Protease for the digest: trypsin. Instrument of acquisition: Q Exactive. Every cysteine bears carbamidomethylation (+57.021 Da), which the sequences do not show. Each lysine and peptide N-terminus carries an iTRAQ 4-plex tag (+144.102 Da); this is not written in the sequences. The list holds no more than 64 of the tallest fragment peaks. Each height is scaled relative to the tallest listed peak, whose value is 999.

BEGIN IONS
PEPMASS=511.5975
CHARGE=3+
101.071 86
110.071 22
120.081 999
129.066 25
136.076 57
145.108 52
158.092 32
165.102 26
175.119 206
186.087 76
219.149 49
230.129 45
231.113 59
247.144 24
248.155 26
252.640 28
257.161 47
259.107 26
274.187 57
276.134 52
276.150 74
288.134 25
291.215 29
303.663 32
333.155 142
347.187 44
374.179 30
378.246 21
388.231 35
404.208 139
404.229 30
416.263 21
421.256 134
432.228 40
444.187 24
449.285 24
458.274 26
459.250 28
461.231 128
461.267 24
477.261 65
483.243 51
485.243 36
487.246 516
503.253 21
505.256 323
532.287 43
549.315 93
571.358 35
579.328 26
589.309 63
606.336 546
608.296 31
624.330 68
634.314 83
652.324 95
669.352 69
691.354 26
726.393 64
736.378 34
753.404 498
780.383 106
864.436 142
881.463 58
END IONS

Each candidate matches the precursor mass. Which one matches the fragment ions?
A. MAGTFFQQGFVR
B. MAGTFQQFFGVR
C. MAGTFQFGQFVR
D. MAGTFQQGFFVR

Select C (MAGTFQFGQFVR).

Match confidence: 99%
Marked peaks: {"175.119": "y1", "274.187": "y2", "421.256": "y3", "549.315": "y4", "606.336": "y5", "753.404": "y6", "881.463": "y7", "276.150": "b1", "347.187": "b2", "404.208": "b3", "505.256": "b4", "652.324": "b5", "780.383": "b6", "158.092": "y1-NH3", "257.161": "y2-NH3", "404.229": "y3-NH3", "532.287": "y4-NH3", "589.309": "y5-NH3", "736.378": "y6-NH3", "864.436": "y7-NH3", "487.246": "b4-H2O", "634.314": "b5-H2O", "248.155": "a1", "477.261": "a4", "624.330": "a5", "129.066": "int AG", "186.087": "int GQ", "219.149": "int FV-CO", "247.144": "int FV", "276.134": "int FQ", "333.155": "int QFG", "101.071": "imm Q", "120.081": "imm F", "145.108": "whole tag"}